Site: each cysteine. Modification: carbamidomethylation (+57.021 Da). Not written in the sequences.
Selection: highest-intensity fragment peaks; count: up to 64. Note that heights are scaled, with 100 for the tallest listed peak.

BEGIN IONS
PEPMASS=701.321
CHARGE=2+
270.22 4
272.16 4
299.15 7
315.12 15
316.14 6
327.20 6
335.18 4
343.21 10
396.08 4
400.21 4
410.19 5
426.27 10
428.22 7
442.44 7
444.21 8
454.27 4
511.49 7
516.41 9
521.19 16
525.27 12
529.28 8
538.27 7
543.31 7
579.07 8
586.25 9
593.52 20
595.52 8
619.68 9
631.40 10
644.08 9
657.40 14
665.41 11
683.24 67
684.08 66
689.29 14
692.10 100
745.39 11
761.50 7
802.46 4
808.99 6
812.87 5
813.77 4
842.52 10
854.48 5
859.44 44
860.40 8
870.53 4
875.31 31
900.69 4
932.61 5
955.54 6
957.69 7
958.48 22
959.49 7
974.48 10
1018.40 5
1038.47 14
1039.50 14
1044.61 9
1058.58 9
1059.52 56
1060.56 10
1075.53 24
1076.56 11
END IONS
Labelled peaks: y6 (761.50), y7 (875.31), y8 (974.48), y9 (1075.53), y9 2+ (538.27), b2 (327.20), b7 (870.53), y9-NH3 (1058.58), b3-H2O (410.19), a2 (299.15), a3 (400.21), y2-NH3 or y5-H2O 2+ (315.12), precursor-H2O 2+ (692.10), y9 isotope (1076.56)
Possible peptides: {"YYTVNNDSIM[Oxidation]R[Label:13C(6)15N(4)]": 0.99}
Mods: oxidation on M10 and a heavy SILAC label on R11
Formula: C53[13C]6H90N12[15N]4O21S
Matched intensity: 28%
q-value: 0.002

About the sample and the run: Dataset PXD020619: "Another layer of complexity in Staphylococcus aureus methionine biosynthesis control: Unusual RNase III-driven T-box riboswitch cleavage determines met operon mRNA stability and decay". The sample was taken from Staphylococcus aureus subsp. aureus str. Newman. Sample details: strain: Newman; material: cells; medium: chemically defined medium without methionine; treatment: methionine addition after methionine deprivation; dose: 10 mM methionine. Digestion of the proteins employed trypsin. Expect fragment mass errors of up to 0.5 m/z.